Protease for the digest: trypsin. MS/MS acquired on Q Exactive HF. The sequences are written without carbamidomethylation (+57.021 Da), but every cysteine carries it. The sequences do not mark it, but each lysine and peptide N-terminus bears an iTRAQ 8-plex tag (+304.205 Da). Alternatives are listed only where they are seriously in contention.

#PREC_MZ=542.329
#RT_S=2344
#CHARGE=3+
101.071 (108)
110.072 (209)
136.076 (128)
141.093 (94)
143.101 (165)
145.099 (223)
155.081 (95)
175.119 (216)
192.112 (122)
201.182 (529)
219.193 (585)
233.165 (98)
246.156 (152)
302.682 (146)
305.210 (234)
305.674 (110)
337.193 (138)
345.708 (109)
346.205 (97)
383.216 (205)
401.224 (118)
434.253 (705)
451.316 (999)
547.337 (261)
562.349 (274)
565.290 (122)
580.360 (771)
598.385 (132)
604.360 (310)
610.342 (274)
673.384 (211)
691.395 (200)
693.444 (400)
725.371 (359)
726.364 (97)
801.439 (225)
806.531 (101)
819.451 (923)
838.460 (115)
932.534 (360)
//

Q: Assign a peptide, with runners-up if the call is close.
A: ELGSQLLEK [0.99]

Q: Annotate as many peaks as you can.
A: 101.071 is Q immonium, 305.210 is cleaved tag, 434.253 is b1, 451.316 is y1, 547.337 is b2, 562.349 is y2-H2O, 580.360 is y2, 604.360 is b3, 673.384 is b4-H2O, 691.395 is b4, 693.444 is y3, 801.439 is b5-H2O, 806.531 is y4, 819.451 is b5, 932.534 is b6

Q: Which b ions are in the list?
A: b1, b2, b3, b4, b5 and b6.

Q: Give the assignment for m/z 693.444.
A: m/z 693.444 is y3: the last 3 residues (LEK), charge 1+.